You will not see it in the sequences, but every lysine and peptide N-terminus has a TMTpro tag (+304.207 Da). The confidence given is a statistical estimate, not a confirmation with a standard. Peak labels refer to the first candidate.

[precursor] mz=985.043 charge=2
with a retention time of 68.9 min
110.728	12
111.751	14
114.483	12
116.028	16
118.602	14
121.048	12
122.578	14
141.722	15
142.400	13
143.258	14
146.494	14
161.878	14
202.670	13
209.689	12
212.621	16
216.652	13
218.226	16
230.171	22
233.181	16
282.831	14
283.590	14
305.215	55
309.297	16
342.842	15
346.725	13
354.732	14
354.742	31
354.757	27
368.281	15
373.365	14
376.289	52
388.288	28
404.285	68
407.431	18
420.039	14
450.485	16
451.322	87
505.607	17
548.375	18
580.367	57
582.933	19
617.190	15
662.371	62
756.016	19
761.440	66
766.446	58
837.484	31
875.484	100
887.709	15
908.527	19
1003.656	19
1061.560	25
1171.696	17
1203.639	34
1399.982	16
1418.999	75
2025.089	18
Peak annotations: 875.484 (b5) | 451.322 (y1) | 404.285 (b1) | 761.440 (b4) | 662.371 (b3) | 766.446 (y3) | 580.367 (y2) | 305.215 (cleaved tag) | 376.289 (a1) | 1203.639 (b8) | 837.484 (y4) | 1061.560 (b6) | 908.527 (y5)
ID: VEEVNWAAWEK
Confidence: 99%
Alternative assignments: none in contention
Modifications: only the fixed ones; Explained intensity: 48%; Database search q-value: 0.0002; Protein match: Transient receptor potential cation channel subfamily V member 2 (Trpv2, Q9WTR1); Location: 702-712; Observed mass: 1968.071 Da; Order taken from the database: none

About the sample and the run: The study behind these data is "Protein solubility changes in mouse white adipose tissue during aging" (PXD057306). The sample under study is from Mus musculus. Recorded for this sample: run type: fraction series; material: white adipose tissue; fraction: basic pH reverse phase fraction 34. Digestion protease: trypsin. Run on Q Exactive HF, fragmented with HCD.